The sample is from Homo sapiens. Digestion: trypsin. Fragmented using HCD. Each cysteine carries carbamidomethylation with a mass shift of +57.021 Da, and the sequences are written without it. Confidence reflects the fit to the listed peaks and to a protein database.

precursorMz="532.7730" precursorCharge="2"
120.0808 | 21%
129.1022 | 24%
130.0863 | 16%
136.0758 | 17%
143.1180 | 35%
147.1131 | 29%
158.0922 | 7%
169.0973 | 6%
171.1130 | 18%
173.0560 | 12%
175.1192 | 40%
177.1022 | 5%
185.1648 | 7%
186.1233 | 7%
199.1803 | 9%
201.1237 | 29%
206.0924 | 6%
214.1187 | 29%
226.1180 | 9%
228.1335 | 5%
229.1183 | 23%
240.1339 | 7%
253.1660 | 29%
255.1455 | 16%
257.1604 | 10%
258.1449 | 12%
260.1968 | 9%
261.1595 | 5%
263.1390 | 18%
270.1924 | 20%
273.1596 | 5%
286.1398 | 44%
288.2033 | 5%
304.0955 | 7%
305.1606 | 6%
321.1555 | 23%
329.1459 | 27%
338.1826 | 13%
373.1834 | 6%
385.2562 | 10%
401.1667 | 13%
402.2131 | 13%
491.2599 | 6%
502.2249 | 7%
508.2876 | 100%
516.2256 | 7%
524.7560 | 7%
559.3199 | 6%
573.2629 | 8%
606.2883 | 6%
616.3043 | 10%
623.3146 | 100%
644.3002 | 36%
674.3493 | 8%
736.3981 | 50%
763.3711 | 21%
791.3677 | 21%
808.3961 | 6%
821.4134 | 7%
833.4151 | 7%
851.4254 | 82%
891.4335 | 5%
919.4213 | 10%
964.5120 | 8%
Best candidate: [+43.0058]-GLDIDGIYR, 0.90; alternatively [+43.0058]-GLDIDGLYR, 0.05
The I/L forms fit the peaks equally well.
Formula: C46H73N13O16 | Theoretical neutral mass: 1063.5298 Da | Share of listed intensity explained: 59% | Bond coverage: 7 of 8 | Measured neutral mass: 1063.531 Da | Order taken from the database: G6-I7
Peak identities for the leading candidate:
136.0758  immonium Y
143.1180  internal-GI-CO
158.0922  y1-NH3
171.1130  internal-GI
173.0560  internal-DG
175.1192  y1
186.1233  a2
201.1237  internal-LD-CO
214.1187  b2
229.1183  internal-LD
286.1398  internal-IDG
321.1555  y2-NH3
329.1459  b3
338.1826  y2
401.1667  internal-DIDG
491.2599  y4-NH3
508.2876  y4
606.2883  y5-NH3
623.3146  y5
736.3981  y6
833.4151  y7-H2O
851.4254  y7
964.5120  y8